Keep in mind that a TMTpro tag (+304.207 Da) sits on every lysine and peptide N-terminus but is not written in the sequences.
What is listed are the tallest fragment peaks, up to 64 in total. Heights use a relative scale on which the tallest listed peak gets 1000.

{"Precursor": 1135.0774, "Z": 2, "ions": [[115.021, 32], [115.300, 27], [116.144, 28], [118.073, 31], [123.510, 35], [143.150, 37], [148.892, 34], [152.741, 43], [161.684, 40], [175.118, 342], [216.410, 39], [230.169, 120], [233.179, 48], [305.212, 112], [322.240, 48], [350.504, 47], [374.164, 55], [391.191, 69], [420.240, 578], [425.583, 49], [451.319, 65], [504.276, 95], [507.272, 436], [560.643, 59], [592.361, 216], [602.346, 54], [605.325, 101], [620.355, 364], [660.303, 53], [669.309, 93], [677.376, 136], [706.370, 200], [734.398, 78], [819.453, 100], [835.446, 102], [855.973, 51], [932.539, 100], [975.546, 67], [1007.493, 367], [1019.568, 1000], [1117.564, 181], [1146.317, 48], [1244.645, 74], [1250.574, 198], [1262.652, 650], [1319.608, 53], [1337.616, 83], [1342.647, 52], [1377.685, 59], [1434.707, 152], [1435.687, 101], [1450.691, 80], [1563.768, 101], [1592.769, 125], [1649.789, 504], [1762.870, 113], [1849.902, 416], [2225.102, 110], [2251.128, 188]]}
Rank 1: DSIGGTGDQDSLLTTLSER (confidence 99%)
Mods: only the fixed ones
Elemental formula: C87[13C]7H158N24[15N]2O38
Precursor mass error: -0.2 ppm
Intensity explained: 80%
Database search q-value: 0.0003
Species: Mus musculus
Order taken from the database: Q9-D10, S17-E18
Annotation: 1019.568 = y9+, 1262.652 = y11+, 420.240 = b1+, 1649.789 = y16+, 507.272 = b2+, 1849.902 = y18+, 1007.493 = b8+, 620.355 = b3+, 175.118 = y1+, 592.361 = a3+, 706.370 = y6+, 1250.574 = b10+, 1434.707 = y13+, 677.376 = b4+, 1592.769 = y15+, 1762.870 = y17+, 305.212 = cleaved tag, 835.446 = b6+, 1563.768 = b13+, 605.325 = y5+, 819.453 = y7+, 932.539 = y8+, 504.276 = y4+, 1337.616 = b11+, 1450.691 = b12+, 734.398 = b5+, 1244.645 = y11-H2O+, 391.191 = y3+, 1377.685 = y12+, 374.164 = y3-NH3+, 602.346 = b3-H2O+, 1319.608 = b11-H2O+

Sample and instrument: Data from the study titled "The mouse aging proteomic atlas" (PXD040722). The biological material was derived from Mus musculus. Experimental condition: strain: C57BL/6J; genotype: wild type; mixed in run: ages 6, 15, 24 and 30 months. Proteins were digested with trypsin. Instrument | Orbitrap Fusion Lumos.